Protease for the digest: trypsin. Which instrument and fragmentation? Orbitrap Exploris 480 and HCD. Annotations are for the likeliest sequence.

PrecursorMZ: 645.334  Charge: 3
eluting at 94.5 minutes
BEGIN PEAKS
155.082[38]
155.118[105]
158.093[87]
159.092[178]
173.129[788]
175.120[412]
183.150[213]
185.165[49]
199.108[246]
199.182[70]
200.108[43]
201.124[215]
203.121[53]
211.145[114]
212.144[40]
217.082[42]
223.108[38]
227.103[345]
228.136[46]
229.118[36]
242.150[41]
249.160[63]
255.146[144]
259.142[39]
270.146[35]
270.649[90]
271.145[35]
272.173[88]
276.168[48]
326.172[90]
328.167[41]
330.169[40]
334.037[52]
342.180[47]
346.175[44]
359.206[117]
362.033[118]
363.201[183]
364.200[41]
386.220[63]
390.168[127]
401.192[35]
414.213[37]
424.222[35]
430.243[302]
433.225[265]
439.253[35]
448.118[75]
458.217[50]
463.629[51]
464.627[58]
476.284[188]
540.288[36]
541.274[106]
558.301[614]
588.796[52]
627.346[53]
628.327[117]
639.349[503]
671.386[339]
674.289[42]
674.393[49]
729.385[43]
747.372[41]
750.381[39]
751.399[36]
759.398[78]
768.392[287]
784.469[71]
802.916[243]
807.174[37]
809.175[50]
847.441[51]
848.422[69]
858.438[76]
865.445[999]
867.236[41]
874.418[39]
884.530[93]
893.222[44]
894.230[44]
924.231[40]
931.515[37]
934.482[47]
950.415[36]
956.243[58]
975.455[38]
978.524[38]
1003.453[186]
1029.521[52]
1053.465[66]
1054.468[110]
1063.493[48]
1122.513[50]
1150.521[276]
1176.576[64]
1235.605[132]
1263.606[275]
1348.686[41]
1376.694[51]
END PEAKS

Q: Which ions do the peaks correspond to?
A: [(173.129, "a2"), (558.301, "y5"), (175.120, "y1"), (671.386, "y6"), (430.243, "y4"), (1150.521, "b9"), (1263.606, "b10"), (802.916, "y13(2+)"), (201.124, "b2"), (1003.453, "b8"), (159.092, "imm W"), (255.146, "y2-NH3"), (1235.605, "a10"), (359.206, "y3"), (541.274, "y5-NH3"), (270.649, "y5-H2O(2+)"), (272.173, "y2"), (158.093, "y1-NH3"), (759.398, "y12(2+)"), (858.438, "y14-H2O(2+)"), (784.469, "y7"), (1376.694, "b11"), (458.217, "internal WRD"), (342.180, "y3-NH3"), (217.082, "internal ES"), (242.150, "internal IQ"), (330.169, "b3"), (975.455, "a8"), (540.288, "y5-H2O"), (271.145, "y5-NH3(2+)")]

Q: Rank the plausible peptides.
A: SLESWRDEFLIQASPR
Estimated probability: 0.99

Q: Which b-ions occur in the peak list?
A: b2, b3, b8, b9, b10 and b11.